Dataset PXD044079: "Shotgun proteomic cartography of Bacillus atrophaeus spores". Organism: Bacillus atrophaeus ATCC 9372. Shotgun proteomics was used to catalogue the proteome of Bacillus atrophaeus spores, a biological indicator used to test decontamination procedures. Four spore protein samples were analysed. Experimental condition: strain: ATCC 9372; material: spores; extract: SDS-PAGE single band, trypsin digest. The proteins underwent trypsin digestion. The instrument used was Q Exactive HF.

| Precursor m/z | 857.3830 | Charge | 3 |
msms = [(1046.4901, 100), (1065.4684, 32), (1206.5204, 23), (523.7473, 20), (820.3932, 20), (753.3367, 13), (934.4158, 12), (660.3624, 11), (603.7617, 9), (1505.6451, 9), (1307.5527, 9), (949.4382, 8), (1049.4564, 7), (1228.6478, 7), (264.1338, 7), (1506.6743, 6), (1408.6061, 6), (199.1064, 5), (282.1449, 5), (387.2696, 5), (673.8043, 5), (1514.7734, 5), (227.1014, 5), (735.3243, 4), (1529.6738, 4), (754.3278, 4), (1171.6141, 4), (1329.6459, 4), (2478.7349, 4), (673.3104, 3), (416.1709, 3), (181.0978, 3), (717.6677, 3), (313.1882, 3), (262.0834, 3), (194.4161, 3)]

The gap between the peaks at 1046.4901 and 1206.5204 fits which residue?
Taking the difference yields 160.0303, in agreement with cysteine (C) with carbamidomethylation, residue mass 160.0306.

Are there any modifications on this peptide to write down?
Yes, specifically carbamidomethylation on C13 and carbamidomethylation on C16.

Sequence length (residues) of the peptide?
Peptide length = 22 residues.

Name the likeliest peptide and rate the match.
* TGQEKEFNMPTTC(cam)PEC(cam)GSELVR (confidence 99%)

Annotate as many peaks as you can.
ion	m/z
y9	1046.4901
b9	1065.4684
y10	1206.5204
y9 2+	523.7473
b7	820.3932
y13 2+	753.3367
b8	934.4158
y6	660.3624
y10 2+	603.7617
y13	1505.6451
y11	1307.5527
y8	949.4382
y12	1408.6061
PT internal	199.1064
y3	387.2696
b12-H2O 2+	673.8043
PE internal	227.1014
b6	673.3104
b4	416.1709
PT-H2O internal	181.0978
TC(cam) internal	262.0834

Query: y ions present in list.
y3, y6, y8, y9, y10, y11, y12 and y13.